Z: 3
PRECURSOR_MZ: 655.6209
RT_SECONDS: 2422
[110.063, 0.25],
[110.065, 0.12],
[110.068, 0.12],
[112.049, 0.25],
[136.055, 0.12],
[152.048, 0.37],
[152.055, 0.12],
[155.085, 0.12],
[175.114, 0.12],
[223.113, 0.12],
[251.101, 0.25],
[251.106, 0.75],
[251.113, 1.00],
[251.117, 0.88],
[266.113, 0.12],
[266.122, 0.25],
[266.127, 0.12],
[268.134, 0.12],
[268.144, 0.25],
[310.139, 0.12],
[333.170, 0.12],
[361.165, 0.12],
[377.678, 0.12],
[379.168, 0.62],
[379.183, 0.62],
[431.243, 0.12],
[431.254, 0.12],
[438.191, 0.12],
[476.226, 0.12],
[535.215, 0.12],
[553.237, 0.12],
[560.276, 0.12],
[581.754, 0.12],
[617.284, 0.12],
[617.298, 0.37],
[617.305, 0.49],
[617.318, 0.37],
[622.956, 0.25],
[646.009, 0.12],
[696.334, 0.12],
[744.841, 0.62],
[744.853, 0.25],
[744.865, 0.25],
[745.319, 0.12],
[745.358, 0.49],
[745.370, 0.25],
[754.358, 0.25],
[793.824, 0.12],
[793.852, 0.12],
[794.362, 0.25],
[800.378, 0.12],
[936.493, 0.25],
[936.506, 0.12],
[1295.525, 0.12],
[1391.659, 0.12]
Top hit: (+42.01)-AHQPPDQDS(+79.97)LHGENAAR
Reliability: 90%
Molecular formula: C77H118N27O32P
Theoretical neutral mass: 1963.8174 Da
Precursor mass error: +11.9 ppm
Backbone bonds with an ion: 7 of 16
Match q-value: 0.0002
Neutral mass: 1963.841 Da
Stretches of unproven order: A1-H2, P5-L10, N14-R17
Annotated peaks: 251.113 is b2, 379.168 is b3, 744.841 is y14-H3PO4^2+, 617.298 is y6, 622.956 is p-H3PO4^3+, 754.358 is y7, 310.139 is internal PPD, 361.165 is b3-H2O, 377.678 is y7^2+, 431.243 is y4, 476.226 is b4, 560.276 is y5, 745.319 is y13^2+, 793.824 is y14^2+

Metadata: Source species: Chlamydomonas reinhardtii. The protein sample was treated with trypsin for digestion. Spectra were acquired on TripleTOF 5600.